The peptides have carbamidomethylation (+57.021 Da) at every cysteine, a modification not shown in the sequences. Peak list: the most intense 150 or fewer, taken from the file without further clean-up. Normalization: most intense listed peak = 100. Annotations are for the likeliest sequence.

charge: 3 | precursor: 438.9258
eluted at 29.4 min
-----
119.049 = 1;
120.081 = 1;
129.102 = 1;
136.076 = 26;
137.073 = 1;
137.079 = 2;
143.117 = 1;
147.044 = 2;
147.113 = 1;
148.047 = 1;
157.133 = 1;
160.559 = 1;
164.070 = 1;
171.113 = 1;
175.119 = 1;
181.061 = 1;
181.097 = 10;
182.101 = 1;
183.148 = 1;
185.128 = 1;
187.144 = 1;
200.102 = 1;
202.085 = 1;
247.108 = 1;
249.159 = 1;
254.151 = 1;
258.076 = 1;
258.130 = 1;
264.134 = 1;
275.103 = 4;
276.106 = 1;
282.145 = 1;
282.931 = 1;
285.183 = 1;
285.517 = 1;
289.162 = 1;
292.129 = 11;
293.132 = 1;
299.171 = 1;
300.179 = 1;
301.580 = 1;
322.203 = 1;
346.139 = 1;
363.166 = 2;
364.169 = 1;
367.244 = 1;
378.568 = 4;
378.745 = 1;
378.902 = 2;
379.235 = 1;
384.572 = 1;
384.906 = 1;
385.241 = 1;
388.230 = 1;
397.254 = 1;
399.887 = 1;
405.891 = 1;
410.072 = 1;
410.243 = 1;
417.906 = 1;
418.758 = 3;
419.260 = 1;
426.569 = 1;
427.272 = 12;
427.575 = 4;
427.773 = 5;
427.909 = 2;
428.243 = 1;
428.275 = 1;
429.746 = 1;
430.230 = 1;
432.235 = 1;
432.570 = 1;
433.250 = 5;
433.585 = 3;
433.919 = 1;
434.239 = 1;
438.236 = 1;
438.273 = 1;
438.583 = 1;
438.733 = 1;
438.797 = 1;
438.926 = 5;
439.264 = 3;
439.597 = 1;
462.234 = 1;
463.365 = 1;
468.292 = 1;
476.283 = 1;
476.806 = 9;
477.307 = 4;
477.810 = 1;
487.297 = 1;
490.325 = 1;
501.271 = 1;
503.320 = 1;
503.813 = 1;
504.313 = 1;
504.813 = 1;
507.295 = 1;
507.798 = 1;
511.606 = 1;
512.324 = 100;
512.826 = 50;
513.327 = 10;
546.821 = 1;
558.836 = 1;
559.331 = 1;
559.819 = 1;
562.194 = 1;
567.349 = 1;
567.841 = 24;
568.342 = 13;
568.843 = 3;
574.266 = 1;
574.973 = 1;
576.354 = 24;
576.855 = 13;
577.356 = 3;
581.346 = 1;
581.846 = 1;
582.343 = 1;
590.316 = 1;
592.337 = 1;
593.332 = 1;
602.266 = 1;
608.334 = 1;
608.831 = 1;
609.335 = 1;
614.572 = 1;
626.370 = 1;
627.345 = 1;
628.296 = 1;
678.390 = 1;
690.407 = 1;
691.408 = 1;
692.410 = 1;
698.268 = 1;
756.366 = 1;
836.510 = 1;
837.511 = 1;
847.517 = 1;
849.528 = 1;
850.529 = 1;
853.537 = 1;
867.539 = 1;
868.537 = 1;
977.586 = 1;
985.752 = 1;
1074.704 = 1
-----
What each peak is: 175.119 y1 +R | 289.162 y2 +N | 388.230 y3 +V | 487.297 y4 +V | 322.203 y5++ +R | 378.745 y6++ +L | 853.537 y7 +P | 427.272 y7++ | 476.806 y8++ +V | 512.324 y9++ +A | 576.354 y10++ +Q | 384.572 y10+++ | 292.129 b2 +YQ | 363.166 b3 +A | 462.234 b4 +V | 626.370 y5-NH3 | 836.510 y7-NH3 | 418.758 y7-NH3++ | 468.292 y8-NH3++ | 503.813 y9-NH3++ | 567.841 y10-NH3++ | 275.103 b2-NH3 | 346.139 b3-NH3 | 264.134 a2 | 434.239 a4 | 433.250 prec-NH3+++ | 438.926 prec+++ | 143.117 internal AV-CO | 171.113 internal AV | 200.102 internal QA | 299.171 internal QAV | 367.244 internal PLR | 136.076 Imm-Y | 137.079 Imm-Y 13C | 276.106 b2-NH3 13C | 293.132 b2 13C | 364.169 b3 13C | 384.906 y10+++ 13C | 385.241 y10+++ 13C2 | 419.260 y7-NH3++ 13C | 427.773 y7++ 13C | 428.275 y7++ 13C2 | 433.585 prec-NH3+++ 13C | 433.919 prec-NH3+++ 13C2 | 439.264 prec+++ 13C | 439.597 prec+++ 13C2 | 477.307 y8++ 13C | 477.810 y8++ 13C2 | 504.313 y9-NH3++ 13C | 504.813 y9-NH3++ 13C2 | 512.826 y9++ 13C | 513.327 y9++ 13C2 | 568.342 y10-NH3++ 13C | 568.843 y10-NH3++ 13C2 | 576.855 y10++ 13C | 577.356 y10++ 13C2 | 837.511 y7-NH3 13C
Sequence: YQAVPLRVVNR (fairly confident)
Mods: none
Calculated mass: 1313.7568 Da
Error: -0.9 ppm
Bonds covered: 10 of 10
Stretches of unproven order: none

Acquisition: Experimental condition: run type: standard. How were the ions fragmented? By HCD. No biological sample was used; the peptides were synthesised.